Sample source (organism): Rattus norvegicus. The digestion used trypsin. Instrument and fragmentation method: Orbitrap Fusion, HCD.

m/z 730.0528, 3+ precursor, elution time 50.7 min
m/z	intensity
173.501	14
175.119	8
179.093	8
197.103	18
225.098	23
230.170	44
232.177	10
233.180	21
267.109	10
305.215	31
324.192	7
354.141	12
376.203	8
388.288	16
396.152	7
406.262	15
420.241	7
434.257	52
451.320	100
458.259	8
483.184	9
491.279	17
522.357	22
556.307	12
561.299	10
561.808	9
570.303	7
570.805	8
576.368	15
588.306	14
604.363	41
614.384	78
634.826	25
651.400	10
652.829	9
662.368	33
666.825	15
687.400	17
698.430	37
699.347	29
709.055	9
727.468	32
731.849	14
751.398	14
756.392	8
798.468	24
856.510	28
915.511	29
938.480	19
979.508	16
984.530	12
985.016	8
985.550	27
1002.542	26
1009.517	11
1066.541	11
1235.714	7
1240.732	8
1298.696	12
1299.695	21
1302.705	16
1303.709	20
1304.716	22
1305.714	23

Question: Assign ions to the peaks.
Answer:
451.320,y1
614.384,y2
727.468,y3
856.510,y4
985.550,y5
561.808,y6^2+
434.257,b1
491.279,b2
604.363,b3
751.398,b4
979.508,b6
1066.541,b7
666.825,b9^2+
420.241,y4-17^2+
687.400,b4-64
915.511,b6-64
1002.542,b7-64
406.262,a1
576.368,a3
354.141,SHE internal
396.152,HEE internal
483.184,SHEE internal
305.215,intact tag

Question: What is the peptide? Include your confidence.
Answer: [TMTpro]-EGLM[Oxidation]LDSHEELYK[TMTpro]
Confidence: firm
Alternative assignments: -

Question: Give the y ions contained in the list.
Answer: y1, y2, y3, y4, y5 and y6.

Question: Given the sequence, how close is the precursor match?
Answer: Error in ppm: -0.6 (calculated m/z 730.0532).